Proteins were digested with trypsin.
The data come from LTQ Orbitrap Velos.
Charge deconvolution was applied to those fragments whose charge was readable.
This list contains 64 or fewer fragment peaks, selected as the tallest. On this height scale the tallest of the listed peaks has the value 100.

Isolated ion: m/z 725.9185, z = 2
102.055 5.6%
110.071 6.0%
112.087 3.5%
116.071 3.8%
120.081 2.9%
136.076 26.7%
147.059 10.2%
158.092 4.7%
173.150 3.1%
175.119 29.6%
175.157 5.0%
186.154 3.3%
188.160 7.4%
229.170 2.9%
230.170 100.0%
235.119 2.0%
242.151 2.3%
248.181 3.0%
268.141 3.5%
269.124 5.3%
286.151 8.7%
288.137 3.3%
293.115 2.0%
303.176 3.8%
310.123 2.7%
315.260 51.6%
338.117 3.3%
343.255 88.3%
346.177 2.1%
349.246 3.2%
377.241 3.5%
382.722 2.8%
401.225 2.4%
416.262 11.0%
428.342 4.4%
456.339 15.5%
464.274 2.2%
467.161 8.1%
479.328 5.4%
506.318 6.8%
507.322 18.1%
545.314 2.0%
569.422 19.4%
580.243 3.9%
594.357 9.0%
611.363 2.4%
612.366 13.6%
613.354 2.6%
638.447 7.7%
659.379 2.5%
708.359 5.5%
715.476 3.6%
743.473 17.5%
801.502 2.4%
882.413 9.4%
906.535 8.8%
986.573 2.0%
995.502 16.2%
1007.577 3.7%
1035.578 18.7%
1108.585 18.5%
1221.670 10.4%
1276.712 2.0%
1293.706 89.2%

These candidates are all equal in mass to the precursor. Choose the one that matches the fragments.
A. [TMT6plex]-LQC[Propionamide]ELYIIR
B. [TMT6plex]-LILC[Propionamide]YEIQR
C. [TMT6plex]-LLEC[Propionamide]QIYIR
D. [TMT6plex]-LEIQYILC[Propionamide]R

(B)

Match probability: 0.99
Fragment assignments: 102.055: immonium E; 112.087: immonium R-NH3; 136.076: immonium Y; 158.092: y1-NH3; 175.119: y1; 230.170: intact tag; 242.151: int. IQ; 286.151: y2-NH3; 288.137: int. LC[Propionamide]; 293.115: int. YE; 303.176: y2; 310.123: int. C[Propionamide]Y-CO; 315.260: a1; 338.117: int. C[Propionamide]Y; 343.255: b1; 346.177: y5-NH3 2+; 401.225: int. ILC[Propionamide]; 416.262: y3; 428.342: a2; 456.339: b2; 467.161: int. C[Propionamide]YE; 569.422: b3; 580.243: int. LC[Propionamide]YE; 708.359: y5; 715.476: a4; 743.473: b4; 882.413: y6; 906.535: b5; 995.502: y7; 1007.577: a6; 1035.578: b6; 1108.585: y8; 1276.712: b8